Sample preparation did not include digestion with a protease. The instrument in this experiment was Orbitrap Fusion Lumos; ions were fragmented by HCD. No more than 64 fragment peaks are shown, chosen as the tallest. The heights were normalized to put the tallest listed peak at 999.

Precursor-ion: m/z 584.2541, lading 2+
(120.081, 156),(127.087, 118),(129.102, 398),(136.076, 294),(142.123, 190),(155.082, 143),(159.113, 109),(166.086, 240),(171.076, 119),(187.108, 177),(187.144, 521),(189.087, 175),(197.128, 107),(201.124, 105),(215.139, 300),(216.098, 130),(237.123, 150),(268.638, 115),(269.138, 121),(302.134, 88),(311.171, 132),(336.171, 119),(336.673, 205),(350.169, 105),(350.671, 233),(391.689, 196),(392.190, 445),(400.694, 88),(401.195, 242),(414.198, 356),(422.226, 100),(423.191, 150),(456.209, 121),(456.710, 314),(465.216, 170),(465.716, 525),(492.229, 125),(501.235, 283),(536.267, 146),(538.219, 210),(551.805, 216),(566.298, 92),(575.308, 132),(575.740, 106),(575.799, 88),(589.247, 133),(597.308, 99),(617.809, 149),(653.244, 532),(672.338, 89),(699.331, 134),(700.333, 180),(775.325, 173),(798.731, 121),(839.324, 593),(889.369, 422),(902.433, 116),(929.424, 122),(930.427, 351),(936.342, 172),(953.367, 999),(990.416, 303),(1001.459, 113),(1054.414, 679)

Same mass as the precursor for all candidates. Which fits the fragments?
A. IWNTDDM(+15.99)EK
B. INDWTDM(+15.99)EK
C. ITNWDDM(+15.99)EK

C, i.e. ITNWDDM(+15.99)EK. b and y ions matched in the spectrum: 4 for A, 3 for B and 7 for C.

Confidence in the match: 0.99
Marked peaks:
y1-H2O 129.102
a2 187.144
b2-H2O 197.128
b2 215.139
b3-H2O 311.171
y3 423.191
y4 538.219
precursor-NH3²⁺ 575.740
y5-CH4SO 589.247
y5 653.244
y6-CH4SO 775.325
y6 839.324
y7-CH4SO 889.369
y7-NH3 936.342
y7 953.367
y8-CH4SO 990.416
y8 1054.414